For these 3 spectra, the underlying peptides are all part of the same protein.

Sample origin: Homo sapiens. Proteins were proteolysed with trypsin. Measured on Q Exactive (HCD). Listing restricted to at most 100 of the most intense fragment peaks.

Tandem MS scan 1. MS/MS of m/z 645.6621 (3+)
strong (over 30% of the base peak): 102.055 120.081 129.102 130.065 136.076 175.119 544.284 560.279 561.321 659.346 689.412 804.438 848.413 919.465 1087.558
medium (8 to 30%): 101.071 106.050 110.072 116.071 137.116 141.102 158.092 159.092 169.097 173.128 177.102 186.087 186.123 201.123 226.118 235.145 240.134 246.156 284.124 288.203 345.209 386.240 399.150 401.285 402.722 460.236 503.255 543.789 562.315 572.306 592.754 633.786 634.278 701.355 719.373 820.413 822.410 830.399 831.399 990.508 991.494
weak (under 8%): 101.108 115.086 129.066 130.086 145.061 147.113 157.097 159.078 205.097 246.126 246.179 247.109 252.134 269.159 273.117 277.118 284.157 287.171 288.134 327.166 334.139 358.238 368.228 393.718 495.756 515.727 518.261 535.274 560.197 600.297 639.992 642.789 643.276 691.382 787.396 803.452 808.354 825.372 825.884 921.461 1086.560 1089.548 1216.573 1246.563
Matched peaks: 175.12: y1; 288.20: y2; 401.29: y3; 561.32: y4; 689.41: y5; 345.21: y5^2; 804.44: y6; 402.72: y6^2; 919.47: y7; 460.24: y7^2; 990.51: y8; 495.76: y8^2; 1087.56: y9; 544.28: y9^2; 186.12: b2; 287.17: b3; 386.24: b4; 572.31: b6; 719.37: b7; 848.41: b8; 1246.56: b12; 158.09: y1-NH3; 535.27: y9-H2O^2; 169.10: b2-NH3; 269.16: b3-H2O; 368.23: b4-H2O; 701.36: b7-H2O; 830.40: b8-H2O; 101.11: a1; 820.41: a8; 159.08: internal GT; 173.13: internal TV-CO; 177.10: internal GF-CO; 201.12: internal TV; 205.10: internal GF; 277.12: internal FE; 284.12: internal PAD; 334.14: internal EGF; 399.15: internal PADN[Deamidated]; 102.06: immonium E; 120.08: immonium F; 831.40: b8-H2O 13C
Match: KGTVEGFEPADN[Deamidated]KC[Carbamidomethyl]LLR, 99%

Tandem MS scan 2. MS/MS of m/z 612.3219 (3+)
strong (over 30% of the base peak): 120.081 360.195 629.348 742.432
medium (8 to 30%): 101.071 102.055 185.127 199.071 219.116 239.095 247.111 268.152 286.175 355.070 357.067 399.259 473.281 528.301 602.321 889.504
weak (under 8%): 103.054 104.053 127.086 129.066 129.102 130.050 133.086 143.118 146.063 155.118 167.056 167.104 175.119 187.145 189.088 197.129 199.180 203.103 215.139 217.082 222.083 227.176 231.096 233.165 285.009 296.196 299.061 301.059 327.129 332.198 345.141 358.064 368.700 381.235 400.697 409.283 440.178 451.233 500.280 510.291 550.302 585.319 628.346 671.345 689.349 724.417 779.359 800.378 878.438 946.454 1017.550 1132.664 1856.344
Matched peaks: 185.13: y1; 286.18: y2; 399.26: y3; 528.30: y4; 629.35: y5; 742.43: y6; 889.50: y7; 1017.55: y8; 247.11: b2; 360.20: b3; 473.28: b4; 602.32: b5; 689.35: b6; 946.45: b8; 510.29: y4-H2O; 724.42: y6-H2O; 500.28: y8-H2O^2; 296.20: b3-CH4SO; 409.28: b4-CH4SO; 671.35: b6-H2O; 800.38: b7-H2O; 219.12: a2; 332.20: a3; 187.15: internal LT-CO; 189.09: internal ES-CO; 197.13: internal LT-H2O; 199.07: internal ES-H2O; 199.18: internal LL-CO; 203.10: internal TE-CO; 215.14: internal LT; 217.08: internal ES; 227.18: internal LL; 231.10: internal TE; 327.13: internal SEQ-H2O; 345.14: internal SEQ; 101.07: immonium Q; 102.06: immonium E; 104.05: immonium M; 120.08: immonium F
Match: M[Oxidation]VLLESEQFLTELTR[Label:13C(6)15N(4)], 99%

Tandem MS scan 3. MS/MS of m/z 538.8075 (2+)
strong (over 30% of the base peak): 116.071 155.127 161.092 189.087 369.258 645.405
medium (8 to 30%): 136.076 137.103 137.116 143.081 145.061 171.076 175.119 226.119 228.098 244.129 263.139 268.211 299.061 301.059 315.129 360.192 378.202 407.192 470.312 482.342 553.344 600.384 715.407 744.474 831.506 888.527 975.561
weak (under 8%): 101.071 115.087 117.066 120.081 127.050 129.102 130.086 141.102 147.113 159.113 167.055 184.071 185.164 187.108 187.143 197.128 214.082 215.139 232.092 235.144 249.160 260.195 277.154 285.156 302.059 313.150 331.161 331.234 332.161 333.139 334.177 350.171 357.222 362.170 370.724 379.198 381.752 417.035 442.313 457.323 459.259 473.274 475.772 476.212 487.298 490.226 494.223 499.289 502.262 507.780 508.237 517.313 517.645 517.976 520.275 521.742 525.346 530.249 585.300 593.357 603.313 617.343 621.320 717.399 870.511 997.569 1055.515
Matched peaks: 155.13: y1; 268.21: y2; 369.26: y3; 482.34: y4; 645.41: y5; 744.47: y6; 831.51: y7; 888.53: y8; 975.56: y9; 189.09: b2; 333.14: b4; 137.12: y1-H2O; 870.51: y8-H2O; 171.08: b2-H2O; 228.10: b3-H2O; 315.13: b4-H2O; 161.09: a2; 117.07: internal SG-CO; 127.05: internal SG-H2O; 145.06: internal SG; 159.11: internal SV-CO; 187.11: internal SV; 187.14: internal IT-CO; 197.13: internal IT-H2O; 214.08: internal SGS-H2O; 215.14: internal IT; 226.12: internal GSV-H2O; 232.09: internal SGS; 235.14: internal VY-CO; 244.13: internal GSV; 249.16: internal YI-CO; 263.14: internal VY; 277.15: internal YI; 331.16: internal SGSV; 332.16: internal SVY-H2O; 350.17: internal SVY; 360.19: internal YIT-H2O; 378.20: internal YIT; 407.19: internal GSVY; 136.08: immonium Y
Match: TSGSVYITLK[Label:13C(6)15N(2)], 99%

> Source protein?
Signal recognition particle 14 kDa protein (SRP14, P37108).

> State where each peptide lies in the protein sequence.
MVLLESEQFLTELTR (1-15), TSGSVYITLK (22-31), KGTVEGFEPADNKCLLR (43-59).

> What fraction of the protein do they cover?
They cover 42 of 136 residues (31%).